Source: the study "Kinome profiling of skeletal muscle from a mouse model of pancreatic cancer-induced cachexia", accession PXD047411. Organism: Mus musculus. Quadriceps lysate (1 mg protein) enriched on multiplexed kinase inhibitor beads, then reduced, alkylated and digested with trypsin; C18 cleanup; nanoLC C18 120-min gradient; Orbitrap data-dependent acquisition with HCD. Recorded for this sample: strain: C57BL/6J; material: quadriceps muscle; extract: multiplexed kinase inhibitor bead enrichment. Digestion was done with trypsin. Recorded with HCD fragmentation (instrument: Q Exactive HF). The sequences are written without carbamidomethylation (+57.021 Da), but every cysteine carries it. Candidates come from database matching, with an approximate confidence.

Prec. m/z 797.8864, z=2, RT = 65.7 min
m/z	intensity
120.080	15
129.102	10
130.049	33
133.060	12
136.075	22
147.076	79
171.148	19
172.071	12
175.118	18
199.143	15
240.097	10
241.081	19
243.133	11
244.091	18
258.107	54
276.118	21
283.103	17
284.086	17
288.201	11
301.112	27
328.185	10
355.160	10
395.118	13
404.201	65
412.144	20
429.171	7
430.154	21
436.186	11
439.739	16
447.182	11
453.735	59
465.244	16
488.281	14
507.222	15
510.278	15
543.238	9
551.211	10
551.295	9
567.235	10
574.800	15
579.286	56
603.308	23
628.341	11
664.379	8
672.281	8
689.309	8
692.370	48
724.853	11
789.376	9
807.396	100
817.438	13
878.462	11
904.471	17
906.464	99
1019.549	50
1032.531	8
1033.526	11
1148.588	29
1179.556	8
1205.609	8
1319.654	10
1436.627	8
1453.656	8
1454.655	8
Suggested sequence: VVESM(+15.99)QSTLDAEIR with an M+1 precursor
Confidence: 90%
Competing matches: none close
Monoisotopic mass: 1592.7716 Da | Share of listed intensity explained: 12% | Bonds covered: 10 of 13
Explained peaks:
120.080	15	?
129.102	10	?
130.049	33	?
133.060	12	?
136.075	22	?
147.076	79	?
171.148	19	a2
172.071	12	?
175.118	18	y1
199.143	15	b2
240.097	10	?
241.081	19	?
243.133	11	?
244.091	18	?
258.107	54	?
276.118	21	?
283.103	17	?
284.086	17	?
288.201	11	y2
301.112	27	?
328.185	10	b3
355.160	10	?
395.118	13	?
404.201	65	?
412.144	20	?
429.171	7	?
430.154	21	?
436.186	11	?
439.739	16	?
447.182	11	?
453.735	59	?
465.244	16	?
488.281	14	y4
507.222	15	?
510.278	15	?
543.238	9	?
551.211	10	?
551.295	9	?
567.235	10	?
574.800	15	?
579.286	56	?
603.308	23	y5
628.341	11	?
664.379	8	?
672.281	8	?
689.309	8	?
692.370	48	?
724.853	11	?
789.376	9	?
807.396	100	?
817.438	13	y7
878.462	11	?
904.471	17	y8
906.464	99	?
1019.549	50	?
1032.531	8	y9
1033.526	11	y9 isotope
1148.588	29	?
1179.556	8	y10
1205.609	8	?
1319.654	10	?
1436.627	8	?
1453.656	8	?
1454.655	8	?